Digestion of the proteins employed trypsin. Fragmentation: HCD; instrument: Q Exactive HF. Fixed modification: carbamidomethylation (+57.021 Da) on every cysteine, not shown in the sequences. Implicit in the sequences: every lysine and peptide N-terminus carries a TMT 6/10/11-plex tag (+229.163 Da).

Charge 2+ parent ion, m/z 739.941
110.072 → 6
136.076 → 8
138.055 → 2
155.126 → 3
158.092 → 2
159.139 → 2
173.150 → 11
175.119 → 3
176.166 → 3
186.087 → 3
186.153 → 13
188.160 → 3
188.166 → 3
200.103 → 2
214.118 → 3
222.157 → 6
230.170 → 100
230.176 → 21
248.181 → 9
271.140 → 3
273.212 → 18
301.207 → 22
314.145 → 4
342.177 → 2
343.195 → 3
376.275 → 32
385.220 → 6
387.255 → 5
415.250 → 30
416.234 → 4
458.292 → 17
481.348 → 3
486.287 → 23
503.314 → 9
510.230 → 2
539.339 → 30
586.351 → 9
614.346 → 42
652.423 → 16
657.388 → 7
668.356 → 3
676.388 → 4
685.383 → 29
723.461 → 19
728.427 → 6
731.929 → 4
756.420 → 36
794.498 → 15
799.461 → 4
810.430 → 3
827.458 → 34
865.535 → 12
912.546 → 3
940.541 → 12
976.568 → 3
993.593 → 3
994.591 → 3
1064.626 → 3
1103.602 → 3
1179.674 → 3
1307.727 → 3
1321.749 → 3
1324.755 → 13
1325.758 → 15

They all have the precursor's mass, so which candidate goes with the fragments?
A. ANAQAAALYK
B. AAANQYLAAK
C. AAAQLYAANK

A, sequence ANAQAAALYK.

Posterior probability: 0.99
What each peak is: immonium Y at 136.08, int NA-28 at 158.09, int NA at 186.09, int AQ at 200.10, int AAA at 214.12, cleaved tag at 230.17, int AQA at 271.14, a1 at 273.21, b1 at 301.21, int NAQ at 314.15, int AQAA at 342.18, y1 at 376.28, a2 at 387.26, b2 at 415.25, a3 at 458.29, b3 at 486.29, y2 at 539.34, a4 at 586.35, b4 at 614.35, y3 at 652.42, a5 at 657.39, b5-17 at 668.36, b5 at 685.38, y4 at 723.46, a6 at 728.43, b6 at 756.42, y5 at 794.50, a7 at 799.46, b7-17 at 810.43, b7 at 827.46, y6 at 865.54, a8 at 912.55, b8 at 940.54, y7-17 at 976.57, y7 at 993.59, y7 isotope at 994.59, y8 at 1064.63, b9 at 1103.60